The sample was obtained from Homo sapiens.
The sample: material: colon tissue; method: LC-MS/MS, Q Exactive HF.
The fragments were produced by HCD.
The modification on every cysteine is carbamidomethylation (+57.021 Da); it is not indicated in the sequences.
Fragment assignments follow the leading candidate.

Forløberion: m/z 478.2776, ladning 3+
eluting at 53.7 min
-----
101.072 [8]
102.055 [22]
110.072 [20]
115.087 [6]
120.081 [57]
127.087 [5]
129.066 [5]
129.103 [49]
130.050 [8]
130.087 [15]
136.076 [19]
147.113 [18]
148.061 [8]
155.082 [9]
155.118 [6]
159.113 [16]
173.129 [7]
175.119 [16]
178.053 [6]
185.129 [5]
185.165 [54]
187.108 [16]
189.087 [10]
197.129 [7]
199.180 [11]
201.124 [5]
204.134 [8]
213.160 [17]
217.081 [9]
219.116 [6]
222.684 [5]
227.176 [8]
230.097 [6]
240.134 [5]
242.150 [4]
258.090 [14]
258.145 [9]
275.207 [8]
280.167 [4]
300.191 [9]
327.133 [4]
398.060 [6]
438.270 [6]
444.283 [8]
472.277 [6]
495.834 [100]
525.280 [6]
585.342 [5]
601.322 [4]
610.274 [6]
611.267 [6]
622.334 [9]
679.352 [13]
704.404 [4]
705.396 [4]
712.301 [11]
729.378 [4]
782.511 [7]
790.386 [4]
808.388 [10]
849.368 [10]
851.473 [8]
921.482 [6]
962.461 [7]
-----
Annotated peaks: 147.113 (y(1) +K), 204.134 (y(2) +G), 525.280 (y(5) +PHS), 622.334 (y(6) +P), 679.352 (y(7) +G), 808.388 (y(8) +E), 921.482 (y(9) +L), 213.160 (b(2) +LV), 300.191 (b(3) +S), 129.103 (y(1)-H2O), 130.087 (y(1)-NH3), 187.108 (y(2)-NH3), 790.386 (y(8)-H2O), 185.165 (a(2)), 472.277 (parent-H2O+++), 102.055 (imm(E)), 110.072 (imm(H))
Match: LVSVLLEGPPHSGK, firm, 99%
PTMs: none
Elemental formula: C65H109N17O19
Source protein: Vesicle-fusing ATPase (NSF, P46459)
Protein positions: 536-549
Protein's organism: Homo sapiens
Order not fixed by the main ion series: L1-V2, V4-L5, P10-S12